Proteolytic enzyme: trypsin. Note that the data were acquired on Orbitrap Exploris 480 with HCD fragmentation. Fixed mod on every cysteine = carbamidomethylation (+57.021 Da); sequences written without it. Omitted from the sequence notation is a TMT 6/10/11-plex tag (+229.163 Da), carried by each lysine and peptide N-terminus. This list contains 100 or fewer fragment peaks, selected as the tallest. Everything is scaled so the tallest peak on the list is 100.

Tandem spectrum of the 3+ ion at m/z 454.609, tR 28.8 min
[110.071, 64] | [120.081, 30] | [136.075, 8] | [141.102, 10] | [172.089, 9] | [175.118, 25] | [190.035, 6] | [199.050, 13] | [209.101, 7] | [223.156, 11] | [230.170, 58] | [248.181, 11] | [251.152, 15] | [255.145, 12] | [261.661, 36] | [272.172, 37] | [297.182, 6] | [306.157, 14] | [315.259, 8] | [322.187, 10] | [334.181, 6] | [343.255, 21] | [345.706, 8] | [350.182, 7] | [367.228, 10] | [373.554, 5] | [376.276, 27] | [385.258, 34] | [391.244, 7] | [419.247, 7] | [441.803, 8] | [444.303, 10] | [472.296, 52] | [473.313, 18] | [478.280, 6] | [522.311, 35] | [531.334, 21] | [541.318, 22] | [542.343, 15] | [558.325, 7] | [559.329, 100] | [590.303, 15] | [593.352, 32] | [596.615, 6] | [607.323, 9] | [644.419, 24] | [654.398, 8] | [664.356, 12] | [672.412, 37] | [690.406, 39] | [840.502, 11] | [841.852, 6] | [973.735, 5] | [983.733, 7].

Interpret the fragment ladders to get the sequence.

The precursor's neutral mass is 1360.805 Da, given m/z 454.609 and charge 3+.

For the y series, read from the C-terminus and start from water plus a proton (19.018):
y1 175.118: +156.100 = R
y2 272.172: +97.054 = P
y3 385.258: +113.086 = L/I
y4 522.311: +137.053 = H
y5 593.352: +71.041 = A
y6 690.406: +97.054 = P
Spacing between the final y ion and MH+: 671.41 = residues not identified by this step

Here is the b series, read from the N-terminus and starting from a proton (1.007):
b1 343.255: +342.248 = L/I with the terminal +229.16
b2 472.296: +129.041 = E
b3 559.329: +87.033 = S
b4 672.412: +113.083 = L/I
b6 840.502: +168.090 = a gap, perhaps A + P

Matched peptide: LESLPAHLPR. Calculated mass: 1360.803 Da. Telling L from I takes more than these masses.

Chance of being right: 99%
What each peak is:
175.118 → y1
272.172 → y2
385.258 → y3
522.311 → y4
261.661 → y4²⁺
593.352 → y5
297.182 → y5²⁺
690.406 → y6
345.706 → y6²⁺
343.255 → b1
472.296 → b2
559.329 → b3
672.412 → b4
840.502 → b6
255.145 → y2-NH3
541.318 → b3-H2O
654.398 → b4-H2O
315.259 → a1
444.303 → a2
531.334 → a3
644.419 → a4
209.101 → internal AH
223.156 → internal HL-CO
251.152 → internal HL
306.157 → internal PAH
322.187 → internal AHL
110.071 → immonium H
230.170 → whole tag